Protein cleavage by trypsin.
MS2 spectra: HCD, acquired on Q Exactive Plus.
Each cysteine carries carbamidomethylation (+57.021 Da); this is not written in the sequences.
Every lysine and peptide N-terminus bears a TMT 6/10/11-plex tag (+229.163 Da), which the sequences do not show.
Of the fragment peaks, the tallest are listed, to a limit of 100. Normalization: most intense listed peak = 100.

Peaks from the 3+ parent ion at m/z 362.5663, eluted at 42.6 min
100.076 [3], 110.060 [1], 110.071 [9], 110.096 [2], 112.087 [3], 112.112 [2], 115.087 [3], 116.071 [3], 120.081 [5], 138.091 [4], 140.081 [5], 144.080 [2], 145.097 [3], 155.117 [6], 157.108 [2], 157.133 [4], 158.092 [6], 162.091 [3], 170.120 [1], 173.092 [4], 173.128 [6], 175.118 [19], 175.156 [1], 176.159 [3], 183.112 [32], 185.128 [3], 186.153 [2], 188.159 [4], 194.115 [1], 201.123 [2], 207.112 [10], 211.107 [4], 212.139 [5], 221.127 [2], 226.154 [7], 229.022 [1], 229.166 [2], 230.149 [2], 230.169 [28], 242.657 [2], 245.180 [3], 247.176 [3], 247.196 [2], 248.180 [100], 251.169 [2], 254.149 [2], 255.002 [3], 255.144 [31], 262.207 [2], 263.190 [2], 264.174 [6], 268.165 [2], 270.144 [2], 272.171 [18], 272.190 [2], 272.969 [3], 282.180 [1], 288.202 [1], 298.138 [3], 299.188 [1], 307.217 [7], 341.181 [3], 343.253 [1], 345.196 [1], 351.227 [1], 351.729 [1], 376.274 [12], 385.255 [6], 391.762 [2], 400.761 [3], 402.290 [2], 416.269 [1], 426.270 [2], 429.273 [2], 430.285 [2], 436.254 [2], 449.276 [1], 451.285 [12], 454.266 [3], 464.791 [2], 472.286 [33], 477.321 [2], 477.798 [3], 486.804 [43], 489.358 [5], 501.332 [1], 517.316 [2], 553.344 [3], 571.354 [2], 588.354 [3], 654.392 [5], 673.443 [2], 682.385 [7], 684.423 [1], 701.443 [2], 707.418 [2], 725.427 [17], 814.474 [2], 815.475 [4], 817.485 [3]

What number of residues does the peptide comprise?
Residues: 8.

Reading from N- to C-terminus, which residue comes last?
R, that is, arginine.

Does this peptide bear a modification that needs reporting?
No modification to report.

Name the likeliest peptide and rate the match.
VTIASLPR
Conf.: 95%
Other candidates: none found

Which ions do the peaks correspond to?
immonium R-17: 112.09
y(1)-18: 157.11
y(1)-17: 158.09
y(1): 175.12
tag ion: 230.17
y(2)-17: 255.14
y(2): 272.17
y(3): 385.26
a(2): 402.29
b(2): 430.29
y(4): 472.29
a(5): 673.44
b(5): 701.44